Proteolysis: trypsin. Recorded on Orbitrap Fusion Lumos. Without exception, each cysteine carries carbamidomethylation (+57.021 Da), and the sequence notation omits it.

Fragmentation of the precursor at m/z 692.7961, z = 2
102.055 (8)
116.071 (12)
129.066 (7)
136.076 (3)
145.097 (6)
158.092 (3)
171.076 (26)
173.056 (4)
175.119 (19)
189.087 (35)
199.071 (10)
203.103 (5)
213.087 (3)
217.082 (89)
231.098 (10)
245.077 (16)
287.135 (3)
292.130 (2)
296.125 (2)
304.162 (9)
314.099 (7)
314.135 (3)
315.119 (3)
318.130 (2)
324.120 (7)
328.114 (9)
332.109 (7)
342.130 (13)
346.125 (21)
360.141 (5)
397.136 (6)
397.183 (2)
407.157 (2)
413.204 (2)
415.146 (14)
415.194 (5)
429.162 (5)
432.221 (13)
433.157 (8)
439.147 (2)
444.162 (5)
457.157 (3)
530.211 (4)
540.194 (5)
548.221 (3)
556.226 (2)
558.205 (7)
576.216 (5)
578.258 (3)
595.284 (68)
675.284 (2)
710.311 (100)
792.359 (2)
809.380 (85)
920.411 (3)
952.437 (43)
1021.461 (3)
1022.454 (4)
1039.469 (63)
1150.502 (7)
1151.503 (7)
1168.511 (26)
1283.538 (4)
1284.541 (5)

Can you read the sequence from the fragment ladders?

The precursor, m/z 692.7961 with charge state 2+, has neutral mass 1383.578 Da.

Take water plus a proton (19.018) as the start and read the y series from the C-terminus:
y1 175.119: +156.101 = R
y2 304.162: +129.043 = E
y3 432.221: +128.059 = Q
y4 595.284: +163.063 = Y
y5 710.311: +115.027 = D
y6 809.380: +99.069 = V
y8 1039.469: +230.089 = a gap, perhaps E + T, or M + V
y9 1168.511: +129.042 = E
y10 1283.538: +115.027 = D
From the last y ion to the whole peptide (MH+): 101.05 = T

The b series goes from the N-terminus, and its starting value is a proton (1.007):
b2 217.082: +216.075 = a gap, perhaps D + T, or E + S
b3 346.125: +129.043 = E
b5 576.216: +230.091 = a gap, perhaps E + T, or M + V
b6 675.284: +99.068 = V

Result: TDE<230.091>VDYQER, incomplete where a mass is shown.

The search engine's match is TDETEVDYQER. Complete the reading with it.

- TE: calculated 230.090, observed 230.091
The peptide's calculated mass is 1383.579 Da.

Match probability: 99%
Peaks accounted for: {"y(1)": 175.12, "y(2)": 304.16, "y(3)": 432.22, "y(4)": 595.28, "y(5)": 710.31, "y(6)": 809.38, "y(8)": 1039.47, "y(9)": 1168.51, "y(10)": 1283.54, "b(2)": 217.08, "b(3)": 346.13, "b(5)": 576.22, "b(6)": 675.28, "y(1)-NH3": 158.09, "y(2)-NH3": 287.14, "y(3)-NH3": 415.19, "y(4)-NH3": 578.26, "y(6)-NH3": 792.36, "y(7)-H2O": 920.41, "y(8)-H2O": 1021.46, "y(9)-H2O": 1150.50, "b(2)-H2O": 199.07, "b(3)-H2O": 328.11, "b(4)-H2O": 429.16, "b(5)-H2O": 558.21, "a(2)": 189.09, "a(3)": 318.13, "a(5)": 548.22, "ET-CO internal": 203.10, "ET-H2O internal": 213.09, "ET internal": 231.10, "DE internal": 245.08, "YQ internal": 292.13, "ETE-H2O internal": 342.13, "ETE internal": 360.14, "DYQ internal": 407.16, "imm. E": 102.06, "imm. Y": 136.08, "y(9)-H2O 13C": 1151.50, "y(10) 13C": 1284.54}